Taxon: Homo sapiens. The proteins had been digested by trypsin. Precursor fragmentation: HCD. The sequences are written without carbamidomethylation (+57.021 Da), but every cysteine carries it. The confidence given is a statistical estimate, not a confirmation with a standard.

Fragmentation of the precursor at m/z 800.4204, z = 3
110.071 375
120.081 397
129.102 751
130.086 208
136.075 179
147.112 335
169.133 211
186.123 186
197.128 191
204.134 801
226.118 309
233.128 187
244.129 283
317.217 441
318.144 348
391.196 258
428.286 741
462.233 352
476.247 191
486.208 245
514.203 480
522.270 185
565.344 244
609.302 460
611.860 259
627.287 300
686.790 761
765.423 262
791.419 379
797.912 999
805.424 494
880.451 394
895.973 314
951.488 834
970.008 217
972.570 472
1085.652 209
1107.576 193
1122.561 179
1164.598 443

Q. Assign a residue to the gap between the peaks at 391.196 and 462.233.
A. Observed 71.037, residue mass 71.037, matched to alanine (A).

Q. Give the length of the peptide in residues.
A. Number of residues: 23.

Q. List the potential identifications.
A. DKFAFPVPYGLGGVADAEHPALK
Match confidence: firm

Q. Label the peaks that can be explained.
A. imm H 110.071, imm F 120.081, y1-H2O 129.102, y1-NH3 130.086, imm Y 136.075, y1 147.112, int PV-CO 169.133, int PV 197.128, b2-H2O 226.118, b2 244.129, int PYG 318.144, b3 391.196, y4 428.286, b4 462.233, y9^2 476.247, y5 565.344, b5 609.302, y7 765.423, y16^2 797.912, b7 805.424, y8 880.451, y18^2 895.973, y9 951.488, y11 1107.576, b10 1122.561, y12 1164.598

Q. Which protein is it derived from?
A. Transcription factor SOX-21 (SOX21, Q9Y651), residues 90 to 112.

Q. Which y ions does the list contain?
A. y1, y4, y5, y7, y8, y9, y11, y12, y16 and y18.